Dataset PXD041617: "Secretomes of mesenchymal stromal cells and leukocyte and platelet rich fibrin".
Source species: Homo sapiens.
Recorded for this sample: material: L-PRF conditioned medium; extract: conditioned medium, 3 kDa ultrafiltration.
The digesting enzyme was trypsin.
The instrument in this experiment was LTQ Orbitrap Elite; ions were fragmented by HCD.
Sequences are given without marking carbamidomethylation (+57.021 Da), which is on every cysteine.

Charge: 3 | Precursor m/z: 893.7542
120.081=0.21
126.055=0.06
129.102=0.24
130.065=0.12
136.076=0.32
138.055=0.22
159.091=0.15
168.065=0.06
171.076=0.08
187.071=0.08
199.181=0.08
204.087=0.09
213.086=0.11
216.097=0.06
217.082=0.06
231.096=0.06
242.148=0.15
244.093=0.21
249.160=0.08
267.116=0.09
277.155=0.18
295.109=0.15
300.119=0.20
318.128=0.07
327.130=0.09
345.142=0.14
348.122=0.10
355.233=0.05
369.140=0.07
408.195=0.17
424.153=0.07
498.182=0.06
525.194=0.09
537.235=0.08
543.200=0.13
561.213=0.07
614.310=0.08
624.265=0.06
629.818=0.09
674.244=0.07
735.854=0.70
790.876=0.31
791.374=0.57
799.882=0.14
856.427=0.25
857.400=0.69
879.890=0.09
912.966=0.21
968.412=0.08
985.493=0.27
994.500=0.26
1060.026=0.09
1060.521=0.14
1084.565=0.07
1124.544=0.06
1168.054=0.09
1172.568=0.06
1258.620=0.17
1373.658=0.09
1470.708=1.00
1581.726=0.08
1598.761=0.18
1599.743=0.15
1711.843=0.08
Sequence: GGETSEMYLIQPDSSVKPYRVYC
ID confidence: confident
Calculated monoisotopic mass: 2678.2356 Da | Backbone bonds with an ion: 14 of 22 | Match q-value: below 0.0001 | Protein match: Fibrinogen beta chain (FGB, P02675) | Location: 248-270 | Species: Homo sapiens | Observed mass: 2678.241 Da | Cleavage: one end was not made by the enzyme | Order not fixed by the main ion series: G1-E3, P18-C23
What each peak is: 136.076: imm. Y; 187.071: internal GE; 213.086: internal PD; 216.097: a3; 217.082: internal SE; 231.096: internal ET; 242.148: internal IQ; 244.093: b3; 249.160: internal YL-CO; 267.116: internal MY-CO; 277.155: internal YL; 295.109: internal MY; 300.119: internal PDS; 318.128: internal ETS; 327.130: b4-H2O; 345.142: b4; 348.122: internal SEM; 355.233: internal LIQ; 408.195: internal MYL; 424.153: internal EMY; 537.235: internal EMYL; 543.200: b6-H2O; 561.213: b6; 629.818: y10²⁺; 674.244: b7-H2O; 735.854: y12²⁺; 790.876: y13-H2O²⁺; 791.374: y13-NH3²⁺; 799.882: y13²⁺; 856.427: y14²⁺; 857.400: y6; 912.966: y15²⁺; 968.412: b9; 985.493: y7; 994.500: y16²⁺; 1060.026: y17²⁺; 1060.521: y17²⁺ M+1; 1084.565: y8; 1124.544: y18²⁺; 1168.054: y19²⁺; 1258.620: y10; 1373.658: y11; 1470.708: y12; 1581.726: y13-NH3; 1598.761: y13; 1711.843: y14